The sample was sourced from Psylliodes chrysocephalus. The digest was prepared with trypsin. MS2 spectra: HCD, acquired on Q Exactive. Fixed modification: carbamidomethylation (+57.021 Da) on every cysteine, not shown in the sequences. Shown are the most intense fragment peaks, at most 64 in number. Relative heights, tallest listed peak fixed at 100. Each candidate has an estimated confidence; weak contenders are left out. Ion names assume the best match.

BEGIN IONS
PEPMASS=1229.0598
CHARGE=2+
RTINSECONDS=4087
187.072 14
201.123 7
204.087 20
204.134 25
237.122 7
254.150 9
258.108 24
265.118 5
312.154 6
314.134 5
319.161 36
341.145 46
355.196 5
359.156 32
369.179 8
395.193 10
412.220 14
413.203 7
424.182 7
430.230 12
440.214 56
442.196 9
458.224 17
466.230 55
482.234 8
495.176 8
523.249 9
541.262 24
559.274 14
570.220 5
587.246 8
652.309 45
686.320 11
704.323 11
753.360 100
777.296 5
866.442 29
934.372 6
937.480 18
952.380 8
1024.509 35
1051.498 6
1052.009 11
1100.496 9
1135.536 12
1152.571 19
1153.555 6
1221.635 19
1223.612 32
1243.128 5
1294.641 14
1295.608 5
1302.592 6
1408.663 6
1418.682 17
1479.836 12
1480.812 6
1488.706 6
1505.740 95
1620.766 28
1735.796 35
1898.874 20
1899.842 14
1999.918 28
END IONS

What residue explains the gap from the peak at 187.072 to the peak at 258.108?
With a residue mass of 71.037, alanine (A) matches the gap of 71.036.

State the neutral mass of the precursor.
2456.105 Da, found by subtracting 1.00728 from the m/z and multiplying the difference by 2.

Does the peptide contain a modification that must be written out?
Negative.

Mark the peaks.
y2 (204.13), y3 (319.16), y4 (466.23), y5 (652.31), y6 (753.36), y7 (866.44), y8 (937.48), y9 (1024.51), y10 (1152.57), y11 (1223.61), y12 (1294.64), y14 (1505.74), y15 (1620.77), y16 (1735.80), y17 (1898.87), y18 (1999.92), b2 (187.07), b3 (258.11), b4 (359.16), b5 (458.22), b6 (559.27), b9 (952.38), y10-NH3 (1135.54), y14-NH3 (1488.71), b4-H2O (341.15), b5-H2O (440.21), b6-H2O (541.26), b7-H2O (704.32), b9-H2O (934.37), a5 (430.23), internal TV (201.12), internal TY-CO (237.12), internal TY (265.12), internal PNAAQ (482.23), internal TYDD (495.18)

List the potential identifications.
GEATVTYDDPNAAQSAITWFDGK [0.99]